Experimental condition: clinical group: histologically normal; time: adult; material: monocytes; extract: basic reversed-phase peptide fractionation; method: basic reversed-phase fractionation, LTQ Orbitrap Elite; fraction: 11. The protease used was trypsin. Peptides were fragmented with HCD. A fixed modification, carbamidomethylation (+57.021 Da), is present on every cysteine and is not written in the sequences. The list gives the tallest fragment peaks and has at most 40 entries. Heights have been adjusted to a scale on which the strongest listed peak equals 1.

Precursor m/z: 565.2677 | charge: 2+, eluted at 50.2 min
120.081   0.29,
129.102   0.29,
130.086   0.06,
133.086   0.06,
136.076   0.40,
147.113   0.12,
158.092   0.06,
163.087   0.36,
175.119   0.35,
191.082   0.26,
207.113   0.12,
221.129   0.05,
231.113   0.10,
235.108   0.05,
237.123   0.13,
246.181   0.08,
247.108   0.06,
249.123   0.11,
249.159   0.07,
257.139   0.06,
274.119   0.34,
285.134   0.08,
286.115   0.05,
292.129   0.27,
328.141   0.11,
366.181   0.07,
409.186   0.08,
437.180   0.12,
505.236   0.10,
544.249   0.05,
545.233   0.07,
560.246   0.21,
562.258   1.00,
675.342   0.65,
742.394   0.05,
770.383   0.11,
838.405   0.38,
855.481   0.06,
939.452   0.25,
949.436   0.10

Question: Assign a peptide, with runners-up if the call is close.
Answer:
1. [+43.0058]-FTYLGSQDR [99%]

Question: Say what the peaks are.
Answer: 175.119 y1, 505.236 y4, 562.258 y5, 675.342 y6, 838.405 y7, 939.452 y8, 191.082 b1, 292.129 b2, 158.092 y1-NH3, 544.249 y5-H2O, 545.233 y5-NH3, 274.119 b2-H2O, 437.180 b3-H2O, 163.087 a1, 120.081 immonium F, 136.076 immonium Y

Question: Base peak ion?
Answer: What appears at m/z 562.258 is y5, namely the last 5 residues (GSQDR), charge 1+.